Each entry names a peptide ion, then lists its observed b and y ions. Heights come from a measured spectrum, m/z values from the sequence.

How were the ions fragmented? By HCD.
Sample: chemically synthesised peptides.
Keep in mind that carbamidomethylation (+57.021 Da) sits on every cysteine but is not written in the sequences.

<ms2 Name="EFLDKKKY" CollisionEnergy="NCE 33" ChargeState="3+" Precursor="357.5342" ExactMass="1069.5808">
<mz_array>182.0812 277.1183 283.6867 310.1761 341.2001 397.7422 438.2711 445.2607 471.2764 566.3661 681.3930 761.4192 794.4771</mz_array>
<intensity_array>76 6 77 82 85 100 87 18 13 53 68 5 7</intensity_array>
<annotation>"y1" "b2" "y4++" "y2" "y5++" "y6++" "y3" "b7++" "y7++" "y4" "y5" "b6" "y6"</annotation>
</ms2>

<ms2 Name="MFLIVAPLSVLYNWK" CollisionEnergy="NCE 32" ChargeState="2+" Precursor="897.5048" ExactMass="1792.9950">
<mz_array>147.1128 279.1162 333.1921 392.2002 447.2350 505.2843 560.3135 604.3527 610.2984 675.3898 723.3824 822.4509 909.4828 1022.5670 1119.6198 1190.6569 1289.7252 1402.8093 1515.8933</mz_array>
<intensity_array>6 100 7 91 19 15 3 4 24 3 23 7 13 3 69 48 33 9 3</intensity_array>
<annotation>"y1" "b2" "y2" "b3" "y3" "b4" "y9++" "b5" "y4" "b6" "y5" "y6" "y7" "y8" "y9" "y10" "y11" "y12" "y13"</annotation>
</ms2>

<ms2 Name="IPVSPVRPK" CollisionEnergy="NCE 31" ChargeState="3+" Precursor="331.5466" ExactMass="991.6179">
<mz_array>147.1128 211.1441 244.1656 298.6976 342.2136 391.7478 400.2667 440.2742 499.3351 596.3879 683.4199 782.4883</mz_array>
<intensity_array>15 2 6 47 24 3 11 17 13 54 100 27</intensity_array>
<annotation>"y1" "b2" "y2" "y5++" "y6++" "y7++" "y3" "y8++" "y4" "y5" "y6" "y7"</annotation>
</ms2>

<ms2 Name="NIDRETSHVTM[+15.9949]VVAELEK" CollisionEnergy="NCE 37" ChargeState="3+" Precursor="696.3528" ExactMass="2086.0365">
<mz_array>147.1128 228.1343 276.1554 389.2395 477.2254 518.2820 526.7596 577.2834 589.3192 650.8011 700.3354 729.3526 749.8696 785.3881 787.4560 816.3846 906.4515 953.4435 1052.5120</mz_array>
<intensity_array>100 18 30 23 89 21 18 53 44 43 68 18 17 35 18 99 20 46 30</intensity_array>
<annotation>"y1" "b2" "y2" "y3" "b8++" "y4" "b9++" "b10++" "y5" "b11++" "b12++" "b6" "b13++" "b14++" "y7" "b7" "b16++" "b8" "b9"</annotation>
</ms2>

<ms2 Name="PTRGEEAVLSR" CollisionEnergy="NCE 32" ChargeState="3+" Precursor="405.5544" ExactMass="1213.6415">
<mz_array>175.1190 178.1080 188.1212 206.6188 237.6554 262.1510 271.1401 335.6614 355.2088 371.1799 375.2350 412.2303 474.3035 508.7778 541.2729 545.3406 559.3016 670.3155 674.3832 741.3526 840.4210 860.4472</mz_array>
<intensity_array>27 2 2 2 2 36 14 24 2 20 100 1 45 6 17 22 67 49 5 47 6 6</intensity_array>
<annotation>"y1" "b3++" "y3++" "b4++" "y4++" "y2" "b5++" "b6++" "b3" "b7++" "y3" "b4" "y4" "y9++" "b5" "y5" "y10++" "b6" "y6" "b7" "b8" "y8"</annotation>
</ms2>

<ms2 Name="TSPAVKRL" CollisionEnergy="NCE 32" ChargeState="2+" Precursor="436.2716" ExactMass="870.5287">
<mz_array>132.1019 189.0870 288.2030 293.7054 342.2318 385.7478 416.2980 515.3664 586.4035 683.4563 770.4883</mz_array>
<intensity_array>7 12 3 5 100 10 9 26 38 57 1</intensity_array>
<annotation>"y1" "b2" "y2" "y5++" "y6++" "y7++" "y3" "y4" "y5" "y6" "y7"</annotation>
</ms2>

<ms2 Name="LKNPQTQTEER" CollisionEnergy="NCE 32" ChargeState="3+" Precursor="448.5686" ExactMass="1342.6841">
<mz_array>175.1190 227.1446 242.1863 267.6295 291.1739 304.1616 341.6978 356.2292 382.1827 405.7271 433.2041 453.2820 494.7383 534.2518 581.3406 615.8073 662.3104 682.3882 763.3581 891.4166 988.4694 1102.5123</mz_array>
<intensity_array>25 2 21 3 5 29 4 23 1 1 27 1 14 100 7 12 27 4 45 4 17 3</intensity_array>
<annotation>"y1" "b4++" "b2" "y4++" "b5++" "y2" "b6++" "b3" "y6++" "b7++" "y3" "b4" "y8++" "y4" "b5" "y10++" "y5" "b6" "y6" "y7" "y8" "y9"</annotation>
</ms2>

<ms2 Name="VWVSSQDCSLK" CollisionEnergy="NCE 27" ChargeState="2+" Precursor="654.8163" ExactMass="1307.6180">
<mz_array>147.1128 286.1550 347.2289 385.2234 472.2554 507.2596 512.2424 605.2820 622.2865 750.3451 837.3771 924.4091 1023.4775 1209.5569</mz_array>
<intensity_array>2 100 2 12 3 5 2 8 4 6 18 84 98 3</intensity_array>
<annotation>"y1" "b2" "y3" "b3" "b4" "y4" "y9++" "y10++" "y5" "y6" "y7" "y8" "y9" "y10"</annotation>
</ms2>

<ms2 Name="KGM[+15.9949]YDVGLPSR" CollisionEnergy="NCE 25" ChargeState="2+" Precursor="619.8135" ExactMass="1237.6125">
<mz_array>359.2037 529.3093 628.3777 1110.5248</mz_array>
<intensity_array>67 67 100 67</intensity_array>
<annotation>"y3" "y5" "y6" "y10"</annotation>
</ms2>

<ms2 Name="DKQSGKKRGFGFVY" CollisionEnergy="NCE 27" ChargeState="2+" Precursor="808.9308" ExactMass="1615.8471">
<mz_array>244.1292 372.1878 566.8147 644.3362 668.8597 687.3699 718.3939 751.4174 845.4304 973.5254 1158.6418 1245.6738 1373.7324</mz_array>
<intensity_array>8 12 4 4 29 25 100 54 8 8 8 17 4</intensity_array>
<annotation>"b2" "b3" "b10++" "b6" "b12++" "y12++" "b13++" "y13++" "y7" "y8" "y10" "y11" "y12"</annotation>
</ms2>

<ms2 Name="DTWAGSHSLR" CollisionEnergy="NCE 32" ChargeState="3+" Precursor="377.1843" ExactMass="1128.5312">
<mz_array>175.1190 217.0819 256.6506 288.2030 300.1666 328.6774 364.1959 375.2350 512.2939 599.3260 656.3475 727.3846</mz_array>
<intensity_array>94 19 64 22 31 43 57 100 44 29 82 70</intensity_array>
<annotation>"y1" "b2" "y4++" "y2" "y5++" "y6++" "y7++" "y3" "y4" "y5" "y6" "y7"</annotation>
</ms2>

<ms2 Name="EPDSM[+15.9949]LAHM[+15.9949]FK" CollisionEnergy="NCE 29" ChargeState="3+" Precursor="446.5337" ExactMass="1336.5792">
<mz_array>147.1128 289.6414 294.1812 325.1600 381.7020 429.1616 441.2166 455.2197 498.7357 556.2492 578.2755 604.7756 649.3126 762.3967 909.4321</mz_array>
<intensity_array>27 22 20 24 58 9 42 42 87 100 80 9 73 58 4</intensity_array>
<annotation>"y1" "y4++" "y2" "y5++" "y6++" "b4" "y3" "y7++" "y8++" "y9++" "y4" "y10++" "y5" "y6" "y7"</annotation>
</ms2>

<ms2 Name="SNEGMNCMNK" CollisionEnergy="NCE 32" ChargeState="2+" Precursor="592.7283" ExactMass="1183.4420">
<mz_array>147.1128 202.0822 261.1557 331.1248 392.1962 552.2269 666.2698 797.3103 854.3317 983.3743</mz_array>
<intensity_array>29 100 39 21 29 32 53 29 91 57</intensity_array>
<annotation>"y1" "b2" "y2" "b3" "y3" "y4" "y5" "y6" "y7" "y8"</annotation>
</ms2>